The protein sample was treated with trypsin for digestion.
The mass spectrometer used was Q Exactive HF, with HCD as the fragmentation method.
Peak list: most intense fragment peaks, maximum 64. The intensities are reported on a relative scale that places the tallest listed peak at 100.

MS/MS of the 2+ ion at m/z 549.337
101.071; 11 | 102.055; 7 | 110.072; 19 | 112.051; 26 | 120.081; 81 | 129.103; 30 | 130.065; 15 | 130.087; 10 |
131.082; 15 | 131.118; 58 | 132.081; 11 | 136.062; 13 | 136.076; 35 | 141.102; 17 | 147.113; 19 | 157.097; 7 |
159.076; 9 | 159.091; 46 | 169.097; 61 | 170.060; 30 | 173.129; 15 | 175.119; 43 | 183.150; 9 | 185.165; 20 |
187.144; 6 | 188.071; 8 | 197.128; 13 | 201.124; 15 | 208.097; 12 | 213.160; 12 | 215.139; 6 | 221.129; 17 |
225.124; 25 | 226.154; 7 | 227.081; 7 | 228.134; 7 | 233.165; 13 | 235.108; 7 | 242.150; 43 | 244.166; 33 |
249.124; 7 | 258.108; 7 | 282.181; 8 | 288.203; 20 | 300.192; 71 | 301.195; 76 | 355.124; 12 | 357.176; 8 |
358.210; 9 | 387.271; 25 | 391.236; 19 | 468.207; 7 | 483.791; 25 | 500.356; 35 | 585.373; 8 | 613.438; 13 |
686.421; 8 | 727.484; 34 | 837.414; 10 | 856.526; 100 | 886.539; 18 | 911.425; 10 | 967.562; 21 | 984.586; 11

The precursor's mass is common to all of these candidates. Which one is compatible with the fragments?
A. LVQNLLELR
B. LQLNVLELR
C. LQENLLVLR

Candidate C: LQENLLVLR. Matched b and y ion counts: 4 for A, 5 for B and 9 for C.

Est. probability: 0.99
Matched peaks:
175.119 y1 +R
288.203 y2 +L
387.271 y3 +V
500.356 y4 +L
613.438 y5 +L
727.484 y6 +N
856.526 y7 +E
984.586 y8 +Q
242.150 b2 +LQ
967.562 y8-NH3
483.791 y8-H2O^2+
225.124 b2-NH3
468.207 b4-NH3
357.176 internal-ENL
101.071 Q immonium
102.055 E immonium